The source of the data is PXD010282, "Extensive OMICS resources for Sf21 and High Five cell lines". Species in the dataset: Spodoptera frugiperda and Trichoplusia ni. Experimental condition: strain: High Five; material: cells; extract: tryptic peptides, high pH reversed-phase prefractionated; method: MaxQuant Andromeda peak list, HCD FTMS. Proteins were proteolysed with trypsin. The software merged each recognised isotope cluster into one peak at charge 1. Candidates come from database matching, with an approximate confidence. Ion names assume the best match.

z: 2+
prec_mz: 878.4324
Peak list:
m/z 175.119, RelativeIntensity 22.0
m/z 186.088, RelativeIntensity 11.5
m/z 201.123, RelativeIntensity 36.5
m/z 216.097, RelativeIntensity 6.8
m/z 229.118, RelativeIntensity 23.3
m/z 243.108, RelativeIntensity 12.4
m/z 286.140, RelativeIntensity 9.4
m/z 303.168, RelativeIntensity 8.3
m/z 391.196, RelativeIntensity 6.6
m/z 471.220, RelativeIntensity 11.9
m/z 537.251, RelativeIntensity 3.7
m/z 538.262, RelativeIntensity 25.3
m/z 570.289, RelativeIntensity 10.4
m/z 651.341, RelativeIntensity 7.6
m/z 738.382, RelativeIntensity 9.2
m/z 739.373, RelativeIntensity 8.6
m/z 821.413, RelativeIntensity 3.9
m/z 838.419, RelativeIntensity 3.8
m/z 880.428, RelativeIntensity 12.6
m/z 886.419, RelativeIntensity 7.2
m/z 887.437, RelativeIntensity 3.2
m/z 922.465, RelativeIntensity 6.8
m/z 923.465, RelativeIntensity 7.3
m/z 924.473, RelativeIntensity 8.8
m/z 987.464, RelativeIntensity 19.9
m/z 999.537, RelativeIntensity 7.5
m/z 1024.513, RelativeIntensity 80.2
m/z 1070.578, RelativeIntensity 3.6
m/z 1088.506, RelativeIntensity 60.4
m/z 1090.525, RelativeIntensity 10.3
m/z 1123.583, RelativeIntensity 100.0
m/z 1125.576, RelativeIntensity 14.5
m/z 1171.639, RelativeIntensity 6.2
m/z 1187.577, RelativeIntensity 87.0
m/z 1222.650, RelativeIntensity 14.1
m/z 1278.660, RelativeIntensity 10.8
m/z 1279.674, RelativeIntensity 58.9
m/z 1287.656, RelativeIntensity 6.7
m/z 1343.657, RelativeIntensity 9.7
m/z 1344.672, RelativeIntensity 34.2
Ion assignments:
m/z 175.119: y1
m/z 391.196: y3
m/z 538.262: y4
m/z 651.341: y5
m/z 738.382: y6
m/z 229.118: b2
m/z 286.140: b3
m/z 471.220: b5
m/z 570.289: b6
m/z 821.413: y7-CH4SO
m/z 922.465: y8-CH4SO
m/z 201.123: a2
m/z 243.108: internal-GQG
m/z 923.465: y8-CH4SO isotope
Best candidate: DLGQGVVTTM(ox)SLFTDR [99%]
Formula: C74H122N20O27S
Calculated monoisotopic mass: 1754.8509 Da
Mass error: -0.4 ppm
Matched intensity: 24%
Cleavages seen: 9 of 15
Protein: ATP-citrate synthase (LOC113505697, A0A7E5WTZ2)
Residues: 470-485
Organism: Trichoplusia ni
Neutral mass: 1754.850 Da
Order not shown by the fragments: D1-L2, Q4-G5, V7-M10, T14-D15